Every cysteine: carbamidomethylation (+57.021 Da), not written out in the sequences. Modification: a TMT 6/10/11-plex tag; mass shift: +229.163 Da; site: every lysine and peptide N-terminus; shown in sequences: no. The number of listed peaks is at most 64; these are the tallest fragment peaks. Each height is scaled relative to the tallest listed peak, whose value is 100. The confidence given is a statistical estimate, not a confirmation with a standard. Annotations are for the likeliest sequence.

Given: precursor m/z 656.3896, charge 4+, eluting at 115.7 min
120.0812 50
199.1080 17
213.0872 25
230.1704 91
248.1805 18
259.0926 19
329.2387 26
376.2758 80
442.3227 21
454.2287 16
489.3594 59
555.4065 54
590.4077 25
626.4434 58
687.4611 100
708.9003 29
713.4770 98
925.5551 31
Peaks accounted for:
- 199.1080: int PT
- 213.0872: int PD
- 230.1704: whole tag
- 259.0926: int EE
- 329.2387: b1
- 376.2758: y1
- 442.3227: b2
- 454.2287: int PDLQ
- 489.3594: y2
- 555.4065: b3
- 590.4077: y3
- 626.4434: b4
- 687.4611: y4
- 713.4770: b5
- 925.5551: b7
Best match: VLLASPDLQEAVEEVLPTLK
Conf.: 0.99
Other contenders: none close
Modifications: only the fixed ones
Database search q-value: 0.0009
Protein match: Long-chain fatty acid transport protein 2 (Slc27a2, O35488)
Protein positions: 154-173
Taxon: Mus musculus
Measured neutral mass: 2621.529 Da
Stretches of unproven order: P6-D7, L8-L16

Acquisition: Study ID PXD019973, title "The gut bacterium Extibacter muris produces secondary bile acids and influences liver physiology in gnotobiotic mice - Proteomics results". Taxon: Mus musculus. Enzyme: trypsin. Which instrument? Q Exactive HF.